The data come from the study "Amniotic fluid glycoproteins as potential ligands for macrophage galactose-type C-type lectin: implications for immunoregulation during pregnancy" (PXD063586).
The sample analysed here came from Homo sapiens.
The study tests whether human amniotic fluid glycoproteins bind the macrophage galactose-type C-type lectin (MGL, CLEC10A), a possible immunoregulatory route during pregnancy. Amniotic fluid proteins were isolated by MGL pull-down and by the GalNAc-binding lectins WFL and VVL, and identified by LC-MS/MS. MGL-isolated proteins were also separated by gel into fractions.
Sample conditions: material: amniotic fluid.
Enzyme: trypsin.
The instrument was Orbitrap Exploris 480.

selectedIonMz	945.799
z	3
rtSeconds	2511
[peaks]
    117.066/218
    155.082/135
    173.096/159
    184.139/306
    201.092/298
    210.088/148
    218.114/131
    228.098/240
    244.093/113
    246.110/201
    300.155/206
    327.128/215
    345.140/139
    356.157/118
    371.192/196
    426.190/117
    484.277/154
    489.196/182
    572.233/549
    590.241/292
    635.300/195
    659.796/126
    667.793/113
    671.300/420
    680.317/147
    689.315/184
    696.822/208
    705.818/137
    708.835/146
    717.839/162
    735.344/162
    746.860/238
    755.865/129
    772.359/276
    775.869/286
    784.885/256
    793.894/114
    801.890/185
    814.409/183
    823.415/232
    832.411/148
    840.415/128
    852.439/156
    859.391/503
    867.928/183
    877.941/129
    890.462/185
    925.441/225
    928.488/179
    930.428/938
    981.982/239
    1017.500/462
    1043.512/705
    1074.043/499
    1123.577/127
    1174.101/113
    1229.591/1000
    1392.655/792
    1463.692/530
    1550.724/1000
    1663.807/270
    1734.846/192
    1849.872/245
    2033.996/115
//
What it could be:
  [+57.0215]-STQDTVIALDALSAYWIASHTTEER (fair, 70%)
  something else (speculative, 30%)
Observed mass: 2834.375 Da
Fragment annotation:
y5	635.300
y6	772.359
y7	859.391
y8	930.428
y9	1043.512
y10	1229.591
y11	1392.655
y12	1463.692
y13	1550.724
y13^2+	775.869
y14	1663.807
y14^2+	832.411
y15	1734.846
y15^2+	867.928
y16	1849.872
y16^2+	925.441
y17^2+	981.982
y18	2033.996
y18^2+	1017.500
y19^2+	1074.043
y20^2+	1123.577
y21^2+	1174.101
b2	246.110
b4	489.196
b5	590.241
b6	689.315
b2-18	228.098
b3-18	356.157
b5-18	572.233
b6-18	671.300
a1	117.066
a2	218.114
int(QD)	244.093
int(ALD)	300.155
int(TQD-18)	327.128
int(TQD)	345.140
int(ALDA)	371.192